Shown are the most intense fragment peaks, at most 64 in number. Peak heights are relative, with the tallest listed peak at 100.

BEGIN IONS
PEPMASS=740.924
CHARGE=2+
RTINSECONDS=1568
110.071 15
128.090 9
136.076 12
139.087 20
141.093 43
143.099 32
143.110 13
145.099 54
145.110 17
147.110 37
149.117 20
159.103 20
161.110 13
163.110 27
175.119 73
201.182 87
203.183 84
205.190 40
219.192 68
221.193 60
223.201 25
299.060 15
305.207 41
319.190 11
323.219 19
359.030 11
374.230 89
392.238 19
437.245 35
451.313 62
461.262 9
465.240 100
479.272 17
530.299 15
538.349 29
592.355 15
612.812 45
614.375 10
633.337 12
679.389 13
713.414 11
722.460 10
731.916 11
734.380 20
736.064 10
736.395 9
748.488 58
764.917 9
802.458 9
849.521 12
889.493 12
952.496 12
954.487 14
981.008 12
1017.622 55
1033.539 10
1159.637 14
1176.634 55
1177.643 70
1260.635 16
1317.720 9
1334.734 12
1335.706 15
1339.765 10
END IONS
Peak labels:
mz,ion
136.076,Y immonium
305.207,intact tag
392.238,b1
451.313,y1
461.262,b2-H2O
479.272,b2
592.355,b3
614.375,y2
679.389,b4
731.916,p-H2O++
802.458,y4
889.493,y5
Top candidate: (itraq8)-SSLSSTYK(itraq8)
ID confidence: fairly confident
Competing matches: n/a
Modified residues: an iTRAQ 8-plex tag on the N-terminus and an iTRAQ 8-plex tag on K8
Calculated monoisotopic mass: 1479.8394 Da
Explained intensity: 13%
Bond coverage: 6 of 7
Taxon: Penaeus vannamei
Termini: one end was not made by the enzyme
Residues the ladder does not order: S5-T6

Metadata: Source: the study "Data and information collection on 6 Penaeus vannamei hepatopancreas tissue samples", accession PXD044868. Organism: Penaeus vannamei. Sample conditions: material: hepatopancreas; treatment: white spot syndrome virus infection; time: 12 h post infection. The sample was digested using trypsin. The instrument was Q Exactive HF.